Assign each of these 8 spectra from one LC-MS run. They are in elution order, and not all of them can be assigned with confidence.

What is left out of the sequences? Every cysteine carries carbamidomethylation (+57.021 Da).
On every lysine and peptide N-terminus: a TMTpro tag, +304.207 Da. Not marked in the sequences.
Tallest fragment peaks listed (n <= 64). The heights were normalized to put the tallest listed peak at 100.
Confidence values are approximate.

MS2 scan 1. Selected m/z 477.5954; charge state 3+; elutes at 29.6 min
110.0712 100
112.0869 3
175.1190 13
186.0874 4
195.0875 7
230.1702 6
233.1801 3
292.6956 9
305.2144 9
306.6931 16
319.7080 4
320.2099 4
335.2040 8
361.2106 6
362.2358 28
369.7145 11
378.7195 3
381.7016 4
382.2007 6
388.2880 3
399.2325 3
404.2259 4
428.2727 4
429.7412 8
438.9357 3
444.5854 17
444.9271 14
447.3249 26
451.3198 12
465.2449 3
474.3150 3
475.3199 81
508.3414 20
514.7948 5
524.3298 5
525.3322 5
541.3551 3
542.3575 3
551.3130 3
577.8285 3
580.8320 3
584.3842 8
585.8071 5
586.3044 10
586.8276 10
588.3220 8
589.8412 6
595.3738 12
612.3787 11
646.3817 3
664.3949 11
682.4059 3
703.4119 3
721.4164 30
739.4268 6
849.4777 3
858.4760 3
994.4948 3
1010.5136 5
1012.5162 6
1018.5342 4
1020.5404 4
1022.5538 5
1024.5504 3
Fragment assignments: 451.3198 y(1), 508.3414 y(2), 595.3738 y(3), 362.2358 b(1), 475.3199 b(2), 612.3787 b(3), 306.6931 b(3)^2, 335.2040 b(4)^2, 664.3949 y(4)-H3PO4, 721.4164 y(5)-H3PO4, 361.2106 y(5)-H3PO4^2, 858.4760 y(6)-H3PO4, 429.7412 y(6)-H3PO4^2, 369.7145 b(5)-H3PO4^2, 447.3249 a(2), 584.3842 a(3), 195.0875 internal HG, 110.0712 H immonium, 305.2144 whole tag
Sequences that fit:
- GLHGS[Phospho]SGK [98%]
Molecular formula: C46[13C]14H102N13[15N]4O20P
Intensity explained: 64%
Bonds covered: 7 of 7

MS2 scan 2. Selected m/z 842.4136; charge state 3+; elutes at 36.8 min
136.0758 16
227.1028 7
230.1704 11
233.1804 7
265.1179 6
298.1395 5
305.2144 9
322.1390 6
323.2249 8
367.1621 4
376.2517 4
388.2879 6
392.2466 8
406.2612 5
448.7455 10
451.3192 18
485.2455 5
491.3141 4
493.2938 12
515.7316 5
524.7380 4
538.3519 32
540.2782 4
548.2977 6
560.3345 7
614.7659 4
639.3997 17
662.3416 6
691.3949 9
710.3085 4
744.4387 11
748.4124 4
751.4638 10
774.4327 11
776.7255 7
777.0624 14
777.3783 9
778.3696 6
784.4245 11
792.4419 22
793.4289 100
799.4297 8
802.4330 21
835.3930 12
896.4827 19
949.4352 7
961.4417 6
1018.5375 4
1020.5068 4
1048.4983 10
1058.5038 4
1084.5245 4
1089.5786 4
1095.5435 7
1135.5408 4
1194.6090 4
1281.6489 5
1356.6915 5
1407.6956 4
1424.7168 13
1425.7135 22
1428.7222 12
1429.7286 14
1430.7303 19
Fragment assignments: 451.3192 y(1), 538.3519 y(2), 639.3997 y(3), 799.4297 y(4), 896.4827 y(5), 448.7455 y(5)^2, 406.2612 b(1), 493.2938 b(2), 691.3949 b(4), 792.4419 b(5), 1018.5375 b(7), 1089.5786 b(8), 540.2782 y(7)-H3PO4^2, 710.3085 y(10)-NH3^2, 774.4327 b(5)-H2O, 298.1395 internal PEA, 305.2144 whole tag
Sequences that fit:
- TSPTTPEASATNS[Phospho]PCTSK [70%]
- TSPTTPEAS[Phospho]ATNSPCTSK [10%]
- TSPTTPEASAT[Phospho]NSPCTSK [5%]
The peaks do not settle the modification site.

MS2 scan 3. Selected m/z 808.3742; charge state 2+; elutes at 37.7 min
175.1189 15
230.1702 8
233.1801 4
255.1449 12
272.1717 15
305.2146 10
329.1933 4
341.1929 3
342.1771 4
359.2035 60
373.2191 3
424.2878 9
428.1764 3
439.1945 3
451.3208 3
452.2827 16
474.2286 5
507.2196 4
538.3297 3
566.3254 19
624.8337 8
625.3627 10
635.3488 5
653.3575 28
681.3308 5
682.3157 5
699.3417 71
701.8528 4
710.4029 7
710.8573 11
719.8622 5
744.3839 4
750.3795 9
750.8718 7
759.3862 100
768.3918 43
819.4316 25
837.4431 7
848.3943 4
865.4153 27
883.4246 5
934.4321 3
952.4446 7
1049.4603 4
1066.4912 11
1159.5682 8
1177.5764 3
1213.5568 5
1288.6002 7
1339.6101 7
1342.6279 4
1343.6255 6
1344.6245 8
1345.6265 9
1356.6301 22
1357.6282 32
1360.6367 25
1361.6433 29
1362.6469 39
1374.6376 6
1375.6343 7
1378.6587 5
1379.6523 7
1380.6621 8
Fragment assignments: 175.1189 y(1), 272.1717 y(2), 359.2035 y(3), 474.2286 y(4), 699.3417 y(6), 452.2827 b(1), 566.3254 b(2), 653.3575 b(3), 255.1449 y(2)-NH3, 341.1929 y(3)-H2O, 342.1771 y(3)-NH3, 681.3308 y(6)-H2O, 682.3157 y(6)-NH3, 865.4153 y(8)-H3PO4, 952.4446 y(9)-H3PO4, 1066.4912 y(10)-H3PO4, 635.3488 b(3)-H2O, 819.4316 b(5)-H3PO4, 1159.5682 b(8)-H3PO4, 424.2878 a(1), 538.3297 a(2), 625.3627 a(3), 759.3862 precursor-H3PO4^2, 428.1764 internal PQDS, 305.2146 whole tag
Sequences that fit:
- FNSPS[Phospho]PQDSPR [98%]
Molecular formula: C60[13C]7H104N17[15N]2O25P
Intensity explained: 56%
Bonds covered: 8 of 10

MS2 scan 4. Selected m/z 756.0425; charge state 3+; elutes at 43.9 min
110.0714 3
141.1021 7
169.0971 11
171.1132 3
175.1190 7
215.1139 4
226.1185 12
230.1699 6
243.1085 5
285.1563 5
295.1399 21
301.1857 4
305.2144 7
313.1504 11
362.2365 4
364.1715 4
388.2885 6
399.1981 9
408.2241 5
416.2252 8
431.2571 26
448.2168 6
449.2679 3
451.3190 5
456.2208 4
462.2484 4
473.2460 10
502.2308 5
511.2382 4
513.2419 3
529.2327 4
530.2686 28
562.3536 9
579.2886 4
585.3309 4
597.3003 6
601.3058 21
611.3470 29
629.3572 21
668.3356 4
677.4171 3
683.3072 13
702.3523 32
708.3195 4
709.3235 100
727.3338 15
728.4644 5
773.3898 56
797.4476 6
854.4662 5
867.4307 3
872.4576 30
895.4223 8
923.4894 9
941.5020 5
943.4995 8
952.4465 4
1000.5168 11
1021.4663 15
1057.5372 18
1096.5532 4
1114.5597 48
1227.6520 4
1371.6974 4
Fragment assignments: 175.1190 y(1), 416.2252 y(4), 473.2460 y(5), 530.2686 y(6), 601.3058 y(7), 702.3523 y(8), 773.3898 y(9), 872.4576 y(10), 943.4995 y(11), 1000.5168 y(12), 1057.5372 y(13), 1114.5597 y(14), 1227.6520 y(15), 1371.6974 y(17), 362.2365 b(1), 529.2327 b(2), 727.3338 b(4), 895.4223 b(6), 952.4465 b(7), 399.1981 y(4)-NH3, 456.2208 y(5)-NH3, 513.2419 y(6)-NH3, 1096.5532 y(14)-H2O, 431.2571 b(2)-H3PO4, 629.3572 b(4)-H3PO4, 709.3235 b(4)-H2O, 797.4476 b(6)-H3PO4, 854.4662 b(7)-H3PO4, 941.5020 b(8)-H3PO4, 1021.4663 b(8)-H2O, 867.4307 a(6), 141.1021 internal PA-CO, 169.0971 internal PA, 171.1132 internal LG, 226.1185 internal PAG, 243.1085 internal GGGA, 285.1563 internal LGGG, 313.1504 internal PAGS, 305.2144 whole tag
Sequences that fit:
- GS[Phospho]PTPAGSLGGGAVATAGGPGSR [99%]
Molecular formula: C85[13C]7H154N27[15N]2O35P
Intensity explained: 77%
Bonds covered: 18 of 22

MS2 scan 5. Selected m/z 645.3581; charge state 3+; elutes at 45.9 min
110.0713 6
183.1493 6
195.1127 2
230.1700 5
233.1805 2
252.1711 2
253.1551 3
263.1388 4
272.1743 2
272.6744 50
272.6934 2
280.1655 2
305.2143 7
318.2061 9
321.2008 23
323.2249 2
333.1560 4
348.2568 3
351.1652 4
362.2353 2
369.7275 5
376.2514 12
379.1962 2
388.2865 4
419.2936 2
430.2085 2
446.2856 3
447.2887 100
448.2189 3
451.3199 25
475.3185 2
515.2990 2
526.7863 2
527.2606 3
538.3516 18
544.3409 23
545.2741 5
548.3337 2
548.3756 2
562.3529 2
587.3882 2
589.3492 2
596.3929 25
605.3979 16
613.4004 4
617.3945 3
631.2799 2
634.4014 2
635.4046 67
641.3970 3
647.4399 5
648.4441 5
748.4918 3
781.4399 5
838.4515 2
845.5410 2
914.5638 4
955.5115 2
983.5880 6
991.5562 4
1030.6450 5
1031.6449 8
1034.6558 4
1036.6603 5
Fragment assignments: 451.3199 y(1), 538.3516 y(2), 635.4046 y(3), 318.2061 y(3)^2, 748.4918 y(4), 845.5410 y(5), 376.2514 b(1), 447.2887 b(2), 544.3409 b(3), 641.3970 b(4), 617.3945 y(3)-H2O, 914.5638 y(6)-H3PO4, 991.5562 b(8)-H3PO4, 348.2568 a(1), 419.2936 a(2), 613.4004 a(4), 195.1127 internal PP, 379.1962 internal PPPS, 305.2143 whole tag
Sequences that fit:
- AAPPPPSS[Phospho]PLPSK [80%]
- AAPPPPS[Phospho]SPLPSK [15%]
The peaks do not settle the modification site.

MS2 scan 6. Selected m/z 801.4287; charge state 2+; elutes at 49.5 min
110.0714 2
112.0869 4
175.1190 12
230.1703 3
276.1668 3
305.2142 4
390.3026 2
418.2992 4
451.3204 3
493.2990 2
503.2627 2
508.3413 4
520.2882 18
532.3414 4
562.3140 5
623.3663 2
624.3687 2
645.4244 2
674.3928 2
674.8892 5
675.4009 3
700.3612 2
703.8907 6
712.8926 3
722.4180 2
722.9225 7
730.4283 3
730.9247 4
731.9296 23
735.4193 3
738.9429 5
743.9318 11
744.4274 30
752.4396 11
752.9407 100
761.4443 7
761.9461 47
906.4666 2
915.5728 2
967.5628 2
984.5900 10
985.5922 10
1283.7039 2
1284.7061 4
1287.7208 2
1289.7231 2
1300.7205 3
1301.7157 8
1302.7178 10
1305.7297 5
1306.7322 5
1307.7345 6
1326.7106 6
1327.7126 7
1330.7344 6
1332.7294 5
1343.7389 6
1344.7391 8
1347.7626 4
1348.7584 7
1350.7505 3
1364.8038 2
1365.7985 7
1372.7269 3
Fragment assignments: 175.1190 y(1), 276.1668 y(2), 520.2882 y(4), 418.2992 b(1), 532.3414 b(2), 645.4244 b(3), 915.5728 b(5), 503.2627 y(4)-NH3, 984.5900 b(6)-H3PO4, 390.3026 a(1), 752.4396 precursor-H3PO4^2, 112.0869 R-NH3 immonium, 305.2142 whole tag, 985.5922 b(6)-H3PO4 M+1
Sequences that fit:
- LNIRNS[Phospho]PFTR [90%]
Molecular formula: C61[13C]7H114N19[15N]2O21P
Intensity explained: 18%
Bonds covered: 7 of 9

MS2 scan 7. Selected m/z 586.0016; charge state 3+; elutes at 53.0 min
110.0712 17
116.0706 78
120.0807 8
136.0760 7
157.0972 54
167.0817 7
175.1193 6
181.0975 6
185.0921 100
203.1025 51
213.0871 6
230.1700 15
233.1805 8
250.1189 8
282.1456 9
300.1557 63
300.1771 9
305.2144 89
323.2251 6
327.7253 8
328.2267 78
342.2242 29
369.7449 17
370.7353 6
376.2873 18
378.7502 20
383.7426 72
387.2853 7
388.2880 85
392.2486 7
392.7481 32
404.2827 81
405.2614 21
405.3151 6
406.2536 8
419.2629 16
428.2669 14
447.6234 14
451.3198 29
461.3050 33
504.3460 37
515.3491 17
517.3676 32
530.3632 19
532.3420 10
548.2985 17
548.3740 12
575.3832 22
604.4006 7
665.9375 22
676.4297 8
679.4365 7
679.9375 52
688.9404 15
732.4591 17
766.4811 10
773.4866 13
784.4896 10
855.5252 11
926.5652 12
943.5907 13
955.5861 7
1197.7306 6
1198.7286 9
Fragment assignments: 116.0706 y(1), 203.1025 y(2), 300.1557 y(3), 732.4591 y(4), 404.2827 b(1), 517.3676 b(2), 185.0921 y(2)-H2O, 282.1456 y(3)-H2O, 784.4896 b(5)-H3PO4, 855.5252 b(6)-H3PO4, 926.5652 b(7)-H3PO4, 679.9375 b(8)-H3PO4^2, 376.2873 a(1), 575.3832 internal AAK, 676.4297 internal TAAK, 773.4866 internal PTAAK, 305.2144 whole tag
Sequences that fit:
- VLS[Phospho]PTAAKPSP [90%]
- VLSPT[Phospho]AAKPSP [10%]
The peaks do not settle the modification site.
Molecular formula: C64[13C]14H133N14[15N]4O24P
Intensity explained: 43%
Bonds covered: 6 of 10

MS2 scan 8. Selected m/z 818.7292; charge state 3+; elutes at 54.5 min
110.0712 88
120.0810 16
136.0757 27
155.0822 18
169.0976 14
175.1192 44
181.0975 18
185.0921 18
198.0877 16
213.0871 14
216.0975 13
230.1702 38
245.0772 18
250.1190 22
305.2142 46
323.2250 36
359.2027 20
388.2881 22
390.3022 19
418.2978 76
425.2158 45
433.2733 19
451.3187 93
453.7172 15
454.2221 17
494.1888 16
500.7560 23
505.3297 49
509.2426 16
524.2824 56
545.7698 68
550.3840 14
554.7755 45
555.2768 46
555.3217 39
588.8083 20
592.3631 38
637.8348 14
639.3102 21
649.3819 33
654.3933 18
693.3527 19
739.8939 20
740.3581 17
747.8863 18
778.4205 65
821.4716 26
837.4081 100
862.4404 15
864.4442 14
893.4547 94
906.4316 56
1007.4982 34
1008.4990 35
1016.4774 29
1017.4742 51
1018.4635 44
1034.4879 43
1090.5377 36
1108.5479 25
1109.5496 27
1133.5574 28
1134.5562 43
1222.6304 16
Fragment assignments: 175.1192 y(1), 425.2158 y(3), 524.2824 y(4), 639.3102 y(5), 740.3581 y(6), 837.4081 y(7), 418.2978 b(1), 505.3297 b(2), 592.3631 b(3), 649.3819 b(4), 778.4205 b(5), 893.4547 b(6), 1007.4982 b(7), 1108.5479 b(8), 906.4316 y(8)-H3PO4, 453.7172 y(8)-H3PO4^2, 494.1888 y(8)-NH3^2, 1034.4879 y(9)-H3PO4, 1133.5574 y(10)-H3PO4, 1090.5377 b(8)-H2O, 390.3022 a(1), 198.0877 internal NT-H2O, 216.0975 internal NT, 245.0772 internal ED, 136.0757 Y immonium, 305.2142 whole tag, 454.2221 y(8)-H3PO4^2 M+1, 1008.4990 b(7) M+1, 1109.5496 b(8) M+1, 1134.5562 y(10)-H3PO4 M+1
Sequences that fit:
- LSSGEDNTLVQS[Phospho]PTDVYSR picked at isotope +2 [98%]
Molecular formula: C94[13C]7H164N25[15N]2O41P
Intensity explained: 54%
Bonds covered: 14 of 18

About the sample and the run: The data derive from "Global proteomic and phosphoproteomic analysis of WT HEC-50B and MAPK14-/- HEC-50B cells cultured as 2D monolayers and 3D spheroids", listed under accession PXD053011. The biological source of the sample is Homo sapiens. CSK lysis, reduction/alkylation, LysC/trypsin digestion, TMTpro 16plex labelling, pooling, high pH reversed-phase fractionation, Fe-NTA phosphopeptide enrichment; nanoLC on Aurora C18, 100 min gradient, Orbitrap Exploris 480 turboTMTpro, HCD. For digestion, trypsin was used. Spectra were acquired by HCD fragmentation; the instrument was Orbitrap Exploris 480.